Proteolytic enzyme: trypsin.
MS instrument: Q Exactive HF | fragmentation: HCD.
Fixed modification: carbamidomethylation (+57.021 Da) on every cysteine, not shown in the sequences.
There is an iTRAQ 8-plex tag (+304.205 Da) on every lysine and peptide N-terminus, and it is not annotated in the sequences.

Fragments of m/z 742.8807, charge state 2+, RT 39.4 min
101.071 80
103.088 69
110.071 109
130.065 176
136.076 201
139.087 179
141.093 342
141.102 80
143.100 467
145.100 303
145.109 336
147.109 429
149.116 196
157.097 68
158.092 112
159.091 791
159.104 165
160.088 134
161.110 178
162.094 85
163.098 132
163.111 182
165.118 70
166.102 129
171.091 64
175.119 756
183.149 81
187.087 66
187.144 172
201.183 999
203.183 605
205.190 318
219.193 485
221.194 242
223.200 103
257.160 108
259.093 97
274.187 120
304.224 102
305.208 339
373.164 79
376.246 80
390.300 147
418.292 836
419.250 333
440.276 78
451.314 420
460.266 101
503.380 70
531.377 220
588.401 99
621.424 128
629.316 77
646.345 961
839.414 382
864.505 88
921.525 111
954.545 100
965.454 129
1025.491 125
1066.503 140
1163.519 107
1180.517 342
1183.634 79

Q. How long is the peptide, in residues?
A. Length: 9 residues.

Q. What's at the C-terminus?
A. Arginine [R].

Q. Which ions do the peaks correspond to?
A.
* 175.119 = y1 +R
* 274.187 = y2 +V
* 460.266 = y3 +W
* 646.345 = y4 +W
* 965.454 = y7 +GFD
* 1066.503 = y8 +T
* 419.250 = b1 +N
* 839.414 = b5
* 1025.491 = b6 +W
* 158.092 = y1-NH3
* 257.160 = y2-NH3
* 629.316 = y4-NH3
* 159.091 = imm. W
* 305.208 = tag ion

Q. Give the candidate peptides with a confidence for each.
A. NTGFDWWVR (very strong, 99%)

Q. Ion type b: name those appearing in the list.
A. b1, b5 and b6.

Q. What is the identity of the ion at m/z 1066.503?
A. m/z 1066.503: y8, the last 8 residues (TGFDWWVR), charge 1+.

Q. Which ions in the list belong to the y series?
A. y1, y2, y3, y4, y7 and y8.